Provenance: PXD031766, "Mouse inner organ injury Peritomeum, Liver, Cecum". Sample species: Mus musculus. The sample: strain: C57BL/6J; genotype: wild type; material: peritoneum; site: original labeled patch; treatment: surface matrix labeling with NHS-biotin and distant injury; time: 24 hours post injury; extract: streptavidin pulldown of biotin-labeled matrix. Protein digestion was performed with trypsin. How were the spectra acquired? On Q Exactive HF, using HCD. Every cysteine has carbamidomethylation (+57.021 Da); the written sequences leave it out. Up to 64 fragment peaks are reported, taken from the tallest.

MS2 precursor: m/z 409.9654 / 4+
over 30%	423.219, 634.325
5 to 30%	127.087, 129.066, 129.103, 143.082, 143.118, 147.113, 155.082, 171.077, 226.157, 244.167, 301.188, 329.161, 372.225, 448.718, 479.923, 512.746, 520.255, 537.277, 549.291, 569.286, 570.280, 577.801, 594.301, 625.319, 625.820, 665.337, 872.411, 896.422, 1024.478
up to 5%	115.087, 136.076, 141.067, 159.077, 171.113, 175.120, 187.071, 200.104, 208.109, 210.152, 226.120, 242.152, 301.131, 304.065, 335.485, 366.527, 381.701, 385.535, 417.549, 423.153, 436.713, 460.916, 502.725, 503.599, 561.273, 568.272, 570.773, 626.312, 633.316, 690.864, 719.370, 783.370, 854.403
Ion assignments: internal AA-CO (115.087) | internal GP-CO (127.087) | b2 (129.066) | y1-H2O (129.103) | internal AA (143.082) | internal GL-CO (143.118) | y1 (147.113) | internal GP (155.082) | internal DA-CO (159.077) | internal P[Oxidation]G (171.077) | internal GL (171.113) | internal DA (187.071) | b3 (200.104) | internal AGP (226.120) | y2-H2O (226.157) | internal AGL (242.152) | y2 (244.167) | y3 (301.188) | y11^3+ (366.527) | y4 (372.225) | y12^3+ (385.535) | y13^3+ (423.219) | y9^2+ (436.713) | y14^3+ (460.916) | y15^3+ (479.923) | y16^3+ (503.599) | y11^2+ (549.291) | internal P[Oxidation]GPKGD (568.272) | y12-NH3^2+ (569.286) | y12^2+ (577.801) | y13-H2O^2+ (625.319) | y13-H2O^2+ isotope (625.820) | b14^2+ (633.316) | y13^2+ (634.325) | y14^2+ (690.864) | y15^2+ (719.370)
Peptide call: GAAGLP[Oxidation]GPKGDRGDAGPK
Assignment confidence: 90%
PTMs: oxidation on P6; Chemical formula: C68H113N23O24; Calculated monoisotopic mass: 1635.8329 Da; Cleavages seen: 11 of 17; Protein match: Collagen alpha-1(I) chain (Col1a1, P11087); Species: Mus musculus